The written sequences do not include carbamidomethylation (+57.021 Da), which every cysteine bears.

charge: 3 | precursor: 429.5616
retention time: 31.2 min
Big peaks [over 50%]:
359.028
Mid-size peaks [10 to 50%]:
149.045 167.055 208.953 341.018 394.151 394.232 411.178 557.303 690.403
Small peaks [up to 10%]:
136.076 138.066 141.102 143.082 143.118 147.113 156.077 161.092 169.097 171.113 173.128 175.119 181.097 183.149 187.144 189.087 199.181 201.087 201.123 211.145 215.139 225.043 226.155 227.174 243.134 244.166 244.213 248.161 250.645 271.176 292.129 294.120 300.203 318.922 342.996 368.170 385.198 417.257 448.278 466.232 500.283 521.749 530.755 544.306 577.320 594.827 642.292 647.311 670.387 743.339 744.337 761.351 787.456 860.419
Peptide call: LLEAVNDDNRK
Confidence: high
Mods: none
Chemical formula: C53H91N17O20
Bond coverage: 7 of 10
Protein: Uncharacterized protein (EHI_055690, C4M7B1)
Location: 252-262
Taxon: Entamoeba histolytica
Peak labels: 147.113 (y1), 199.181 (a2), 227.174 (b2), 417.257 (y3), 466.232 (y8^2+), 521.749 (y9-H2O^2+), 530.755 (y9^2+), 647.311 (y5), 743.339 (y6-H2O), 761.351 (y6), 860.419 (y7)

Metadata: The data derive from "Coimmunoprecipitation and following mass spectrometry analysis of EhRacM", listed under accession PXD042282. Source organism: Entamoeba histolytica HM-1:IMSS. Conditions of this sample: strain: HM-1:IMSS; material: trophozoites; genotype: empty vector (pEhEx-HA mock); treatment: DSP crosslinking; medium: BIS medium; extract: anti-HA co-immunoprecipitation eluate. The enzyme used for digestion was trypsin. Spectra from Orbitrap Fusion Lumos.